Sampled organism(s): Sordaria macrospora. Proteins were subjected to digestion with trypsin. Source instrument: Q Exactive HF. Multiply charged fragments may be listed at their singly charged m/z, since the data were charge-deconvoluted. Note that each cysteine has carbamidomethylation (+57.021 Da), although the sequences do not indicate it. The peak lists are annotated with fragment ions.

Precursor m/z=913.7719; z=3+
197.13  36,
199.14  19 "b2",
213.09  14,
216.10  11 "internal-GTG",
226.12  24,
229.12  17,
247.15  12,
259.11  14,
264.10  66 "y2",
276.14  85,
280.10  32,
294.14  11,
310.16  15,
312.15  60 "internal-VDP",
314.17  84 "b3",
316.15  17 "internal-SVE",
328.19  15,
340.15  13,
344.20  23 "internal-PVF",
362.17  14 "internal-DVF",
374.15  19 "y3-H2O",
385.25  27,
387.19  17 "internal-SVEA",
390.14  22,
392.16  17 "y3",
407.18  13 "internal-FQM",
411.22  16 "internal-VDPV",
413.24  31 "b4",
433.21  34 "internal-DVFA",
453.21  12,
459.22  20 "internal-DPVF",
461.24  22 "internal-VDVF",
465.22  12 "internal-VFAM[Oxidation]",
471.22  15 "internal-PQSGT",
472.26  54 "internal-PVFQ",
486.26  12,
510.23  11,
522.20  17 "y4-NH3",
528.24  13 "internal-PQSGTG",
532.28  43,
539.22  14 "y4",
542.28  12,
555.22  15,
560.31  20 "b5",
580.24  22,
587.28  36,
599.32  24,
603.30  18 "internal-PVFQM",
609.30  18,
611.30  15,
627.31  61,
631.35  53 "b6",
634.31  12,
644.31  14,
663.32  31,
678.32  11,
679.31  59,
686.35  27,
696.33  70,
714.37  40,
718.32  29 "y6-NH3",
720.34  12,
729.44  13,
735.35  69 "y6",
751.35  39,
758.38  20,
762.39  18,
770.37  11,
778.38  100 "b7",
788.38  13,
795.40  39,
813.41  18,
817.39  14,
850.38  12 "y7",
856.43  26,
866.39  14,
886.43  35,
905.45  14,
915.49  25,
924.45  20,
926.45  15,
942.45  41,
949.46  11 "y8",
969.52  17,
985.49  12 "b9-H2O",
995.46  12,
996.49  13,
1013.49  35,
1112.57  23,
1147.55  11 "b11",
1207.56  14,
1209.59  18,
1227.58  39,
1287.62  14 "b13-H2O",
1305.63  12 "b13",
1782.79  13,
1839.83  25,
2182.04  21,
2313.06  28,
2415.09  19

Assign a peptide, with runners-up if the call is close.
1. VVDVFAM[Oxidation]PQSGTGVSVEAVDPVFQMN (0.99)